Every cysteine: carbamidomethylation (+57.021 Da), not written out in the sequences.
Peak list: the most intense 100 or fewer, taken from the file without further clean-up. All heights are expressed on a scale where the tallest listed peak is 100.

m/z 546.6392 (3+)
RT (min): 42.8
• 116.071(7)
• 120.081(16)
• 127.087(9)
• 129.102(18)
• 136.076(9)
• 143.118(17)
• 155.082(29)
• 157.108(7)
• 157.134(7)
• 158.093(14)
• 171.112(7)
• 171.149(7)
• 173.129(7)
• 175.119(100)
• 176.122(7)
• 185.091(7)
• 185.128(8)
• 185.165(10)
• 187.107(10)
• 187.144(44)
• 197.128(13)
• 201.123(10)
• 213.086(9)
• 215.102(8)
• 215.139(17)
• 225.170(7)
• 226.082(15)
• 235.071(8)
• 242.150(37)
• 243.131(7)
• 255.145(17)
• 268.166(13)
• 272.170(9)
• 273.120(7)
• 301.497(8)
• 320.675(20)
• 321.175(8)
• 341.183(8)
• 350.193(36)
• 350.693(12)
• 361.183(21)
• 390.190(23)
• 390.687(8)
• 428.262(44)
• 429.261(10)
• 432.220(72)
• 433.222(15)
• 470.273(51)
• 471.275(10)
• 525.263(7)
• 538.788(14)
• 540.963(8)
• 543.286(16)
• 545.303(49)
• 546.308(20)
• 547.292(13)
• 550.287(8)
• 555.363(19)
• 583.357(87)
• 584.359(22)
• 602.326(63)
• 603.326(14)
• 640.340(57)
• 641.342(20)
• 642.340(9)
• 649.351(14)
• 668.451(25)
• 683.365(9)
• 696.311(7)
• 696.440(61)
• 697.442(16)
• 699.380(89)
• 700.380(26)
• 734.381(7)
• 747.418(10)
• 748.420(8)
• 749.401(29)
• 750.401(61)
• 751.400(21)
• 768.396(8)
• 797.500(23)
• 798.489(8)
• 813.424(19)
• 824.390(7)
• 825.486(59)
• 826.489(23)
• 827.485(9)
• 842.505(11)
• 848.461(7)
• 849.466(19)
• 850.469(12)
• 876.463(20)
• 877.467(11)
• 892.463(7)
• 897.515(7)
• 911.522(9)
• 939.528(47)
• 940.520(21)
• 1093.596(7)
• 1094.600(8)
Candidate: RIAELLENPGIAADR
Certainty: secure
Modifications: none | Molecular formula: C70H120N22O23 | Monoisotopic mass: 1636.8897 Da | Precursor error: +3.7 ppm | Source protein: Phosphoenolpyruvate carboxylase (ppc, A0ABY6I6E5) | Location: 150-164 | Taxon: Streptomyces peucetius
Peaks accounted for: 175.119 [y1]; 699.380 [y7]; 583.357 [b5]; 432.220 [y4]; 602.326 [y6]; 696.440 [b6]; 825.486 [b7]; 640.340 [y12-H2O++]; 470.273 [b4]; 939.528 [b8]; 242.150 [internal GIA]; 350.193 [y7++]; 155.082 [internal PG]; 700.380 [y7 iso1]; 668.451 [a6]; 826.489 [b7 iso1]; 584.359 [b5 iso1]; 361.183 [y3]; 813.424 [y8]; 555.363 [a5]; 143.118 [internal GI-CO]; 697.442 [b6 iso1]; 433.222 [y4 iso1]; 538.788 [b10-NH3++]; 603.326 [y6 iso1]; 158.093 [y1-NH3]; 268.166 [internal PGI]; 350.693 [y7++ iso1]; 471.275 [b4 iso1]; 127.087 [b2-NH3++]; 827.485 [b7 iso2]; 540.963 [p-NH3+++]; 185.128 [internal IA]; 1094.600 [b10 iso1]; 171.112 [internal GI]; 176.122 [y1 iso1]; 273.120 [y2-NH3]; 157.134 [internal IA-CO]; 1093.596 [b10]; 525.263 [internal PGIAAD]; 157.108 [y1-H2O]

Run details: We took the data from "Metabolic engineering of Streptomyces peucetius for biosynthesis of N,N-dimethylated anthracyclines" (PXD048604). Sample: Streptomyces peucetius subsp. caesius. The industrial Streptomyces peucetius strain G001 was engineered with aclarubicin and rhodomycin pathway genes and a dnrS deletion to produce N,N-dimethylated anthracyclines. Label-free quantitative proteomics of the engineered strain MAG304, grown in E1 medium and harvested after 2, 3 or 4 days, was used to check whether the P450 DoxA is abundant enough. For digestion, trypsin was used. Instrument: Q Exactive HF; fragmentation: HCD.